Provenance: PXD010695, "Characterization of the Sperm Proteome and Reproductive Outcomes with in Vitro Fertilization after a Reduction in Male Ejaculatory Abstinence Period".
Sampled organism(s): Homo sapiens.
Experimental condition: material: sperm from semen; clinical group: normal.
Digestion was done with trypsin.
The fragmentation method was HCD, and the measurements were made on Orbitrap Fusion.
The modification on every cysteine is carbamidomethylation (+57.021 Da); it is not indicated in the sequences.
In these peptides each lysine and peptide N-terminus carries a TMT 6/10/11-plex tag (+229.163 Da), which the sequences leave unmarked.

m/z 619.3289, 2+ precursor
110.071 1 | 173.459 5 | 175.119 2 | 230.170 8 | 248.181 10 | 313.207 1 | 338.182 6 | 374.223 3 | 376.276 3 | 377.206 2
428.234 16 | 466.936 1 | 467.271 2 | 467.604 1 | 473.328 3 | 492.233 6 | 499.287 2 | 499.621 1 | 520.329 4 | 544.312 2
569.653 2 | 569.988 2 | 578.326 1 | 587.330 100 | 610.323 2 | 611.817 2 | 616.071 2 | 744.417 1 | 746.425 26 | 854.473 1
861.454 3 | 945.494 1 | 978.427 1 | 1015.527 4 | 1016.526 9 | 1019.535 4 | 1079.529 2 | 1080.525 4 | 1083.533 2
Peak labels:
376.28: y1
520.33: y3
746.43: y5
861.45: y6
377.21: b1
492.23: b2
428.23: b2-CH4SO
587.33: parent-CH4SO++
610.32: parent-H2O++
230.17: cleaved tag
Call: M[Oxidation]DPEGSK, firm, 98%
PTMs: oxidation on M1 | Elemental formula: C46[13C]8H90N10[15N]2O18S | Monoisotopic mass: 1236.6426 Da | Explained intensity: 68% | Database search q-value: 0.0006 | Observed mass: 1236.643 Da | Stretches of unproven order: P3-E4, G5-S6